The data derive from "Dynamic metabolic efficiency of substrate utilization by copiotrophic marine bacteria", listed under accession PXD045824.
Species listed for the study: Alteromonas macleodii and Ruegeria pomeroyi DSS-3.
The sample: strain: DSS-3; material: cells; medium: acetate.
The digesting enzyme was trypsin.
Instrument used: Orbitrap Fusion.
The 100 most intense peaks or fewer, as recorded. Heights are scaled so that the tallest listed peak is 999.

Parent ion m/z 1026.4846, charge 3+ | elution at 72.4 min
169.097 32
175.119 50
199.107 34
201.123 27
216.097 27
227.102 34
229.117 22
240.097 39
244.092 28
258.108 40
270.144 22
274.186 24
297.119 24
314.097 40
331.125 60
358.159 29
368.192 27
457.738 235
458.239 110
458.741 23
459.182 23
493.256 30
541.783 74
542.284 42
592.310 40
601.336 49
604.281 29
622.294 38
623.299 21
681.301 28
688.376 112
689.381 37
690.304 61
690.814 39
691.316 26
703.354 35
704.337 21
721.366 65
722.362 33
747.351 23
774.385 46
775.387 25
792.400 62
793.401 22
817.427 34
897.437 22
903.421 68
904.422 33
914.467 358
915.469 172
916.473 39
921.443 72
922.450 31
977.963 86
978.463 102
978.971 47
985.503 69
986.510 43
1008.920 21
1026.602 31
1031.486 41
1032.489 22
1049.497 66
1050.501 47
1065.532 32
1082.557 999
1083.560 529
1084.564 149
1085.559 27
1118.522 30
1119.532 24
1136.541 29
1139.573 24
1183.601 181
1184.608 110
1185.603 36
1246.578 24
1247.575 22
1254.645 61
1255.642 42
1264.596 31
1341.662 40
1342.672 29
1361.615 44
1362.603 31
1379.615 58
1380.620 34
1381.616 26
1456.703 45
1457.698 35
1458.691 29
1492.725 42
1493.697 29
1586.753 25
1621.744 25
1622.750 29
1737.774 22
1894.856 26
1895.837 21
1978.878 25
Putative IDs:
  EQGVAHVAEQSQDLEDSATPAPESGGNVVR | near certain, 99%
Modified residues: none; Molecular formula: C126H201N39O51; Bonds covered: 22 of 29; Protein: Transcriptional regulator, MerR family (SPO2496, Q5LQJ3); Position in protein: 78-107; Protein's organism: Ruegeria pomeroyi; Precursor neutral mass: 3076.432 Da; Residues whose order the peaks leave open: E1-Q2, G3-H6, G25-V28
Peak assignments: y1 at 175.12 | y2 at 274.19 | y6 at 601.34 | y7 at 688.38 | y8 at 817.43 | y9 at 914.47 | y9^2+ at 457.74 | y10 at 985.50 | y10^2+ at 493.26 | y11 at 1082.56 | y11^2+ at 541.78 | y12 at 1183.60 | y12^2+ at 592.31 | y13 at 1254.65 | y14 at 1341.66 | y15 at 1456.70 | b2 at 258.11 | b6 at 622.29 | b7 at 721.37 | b8 at 792.40 | b9 at 921.44 | b10 at 1049.50 | b11 at 1136.54 | b12 at 1264.60 | b13 at 1379.62 | b13^2+ at 690.30 | b14 at 1492.73 | b15 at 1621.74 | b18 at 1894.86 | y9-NH3 at 897.44 | y11-NH3 at 1065.53 | b2-H2O at 240.10 | b3-H2O at 297.12 | b6-H2O at 604.28 | b7-H2O at 703.35 | b7-NH3 at 704.34 | b8-H2O at 774.39 | b9-H2O at 903.42 | b10-H2O at 1031.49 | b11-H2O at 1118.52 | b12-H2O at 1246.58 | b13-H2O at 1361.62 | b13-H2O^2+ at 681.30 | b19-NH3 at 1978.88 | internal-PA at 169.10 | internal-TP at 199.11 | internal-DL-CO at 201.12 | internal-QS at 216.10 | internal-PE at 227.10 | internal-DL at 229.12 | internal-QD at 244.09 | internal-ATP at 270.14 | internal-SQD at 331.13 | internal-DLE at 358.16 | internal-QSQD at 459.18 | y9^2+ iso1 at 458.24 | y9^2+ iso2 at 458.74 | y11^2+ iso1 at 542.28 | b6 iso1 at 623.30 | y7 iso1 at 689.38 | b8-H2O iso1 at 775.39 | b8 iso1 at 793.40 | b9-H2O iso1 at 904.42 | y9 iso1 at 915.47 | y9 iso2 at 916.47 | b9 iso1 at 922.45 | y10 iso1 at 986.51 | b10-H2O iso1 at 1032.49 | b10 iso1 at 1050.50 | y11 iso1 at 1083.56 | y11 iso2 at 1084.56 | y11 iso3 at 1085.56 | b11-H2O iso1 at 1119.53 | y12 iso1 at 1184.61 | y12 iso2 at 1185.60 | b12-H2O iso1 at 1247.58 | y13 iso1 at 1255.64 | y14 iso1 at 1342.67 | b13 iso1 at 1380.62 | b13 iso2 at 1381.62 | y15 iso1 at 1457.70 | y15 iso2 at 1458.69 | b15 iso1 at 1622.75